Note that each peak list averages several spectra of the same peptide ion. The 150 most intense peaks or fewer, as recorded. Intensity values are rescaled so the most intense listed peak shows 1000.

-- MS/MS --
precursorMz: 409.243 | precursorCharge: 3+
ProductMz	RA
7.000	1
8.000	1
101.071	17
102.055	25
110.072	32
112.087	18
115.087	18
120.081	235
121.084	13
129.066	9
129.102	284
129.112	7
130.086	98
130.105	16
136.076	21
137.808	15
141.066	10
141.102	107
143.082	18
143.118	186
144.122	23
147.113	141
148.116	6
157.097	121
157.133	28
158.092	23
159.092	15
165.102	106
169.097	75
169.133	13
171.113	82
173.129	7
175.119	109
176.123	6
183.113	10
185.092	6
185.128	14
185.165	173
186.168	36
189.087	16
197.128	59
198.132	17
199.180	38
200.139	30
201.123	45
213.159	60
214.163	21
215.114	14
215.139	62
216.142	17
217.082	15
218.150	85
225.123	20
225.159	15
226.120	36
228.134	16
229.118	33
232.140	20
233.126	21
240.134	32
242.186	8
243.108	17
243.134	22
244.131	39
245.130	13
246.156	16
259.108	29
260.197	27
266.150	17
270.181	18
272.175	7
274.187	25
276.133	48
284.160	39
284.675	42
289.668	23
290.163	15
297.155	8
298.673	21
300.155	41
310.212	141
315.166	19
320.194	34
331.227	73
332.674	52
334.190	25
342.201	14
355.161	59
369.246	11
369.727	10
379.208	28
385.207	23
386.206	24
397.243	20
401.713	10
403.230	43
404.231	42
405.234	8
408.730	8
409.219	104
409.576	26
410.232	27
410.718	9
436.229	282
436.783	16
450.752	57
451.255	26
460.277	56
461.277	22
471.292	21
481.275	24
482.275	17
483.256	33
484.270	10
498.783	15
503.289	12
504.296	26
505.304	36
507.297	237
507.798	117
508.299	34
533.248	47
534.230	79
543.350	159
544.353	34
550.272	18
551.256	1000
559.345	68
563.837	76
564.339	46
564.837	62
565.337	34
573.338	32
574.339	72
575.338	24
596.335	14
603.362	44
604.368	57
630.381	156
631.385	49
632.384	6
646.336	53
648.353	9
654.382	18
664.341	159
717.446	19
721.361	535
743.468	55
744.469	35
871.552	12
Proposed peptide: PAADKLAVELAK, 0.99
Calculated monoisotopic mass: 1224.7078 Da
Protein match: Malonyl CoA-acyl carrier protein transacylase (fabD, P0AAI9)
Residues: 207-218
Protein's organism: Escherichia coli
Peak labels: 147.113: y1; 218.150: y2; 460.277: y4; 559.345: y5; 630.381: y6; 743.468: y7; 871.552: y8; 169.097: b2; 240.134: b3; 355.161: b4; 483.256: b5; 596.335: b6; 298.673: b6 2+; 334.190: b7 2+; 129.102: y1-H2O; 130.086: y1-NH3; 200.139: y2-H2O; 201.123: y2-NH3; 233.126: b5-H2O 2+; 289.668: b6-H2O 2+; 290.163: b6-NH3 2+; 141.102: a2; 102.055: E immonium; 130.105: y1-H2O isotope; 148.116: y1 isotope; 461.277: y4 isotope; 631.385: y6 isotope; 632.384: y6 2nd isotope; 744.469: y7 isotope

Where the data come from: The analysed material came from Escherichia coli. Frag. method: HCD.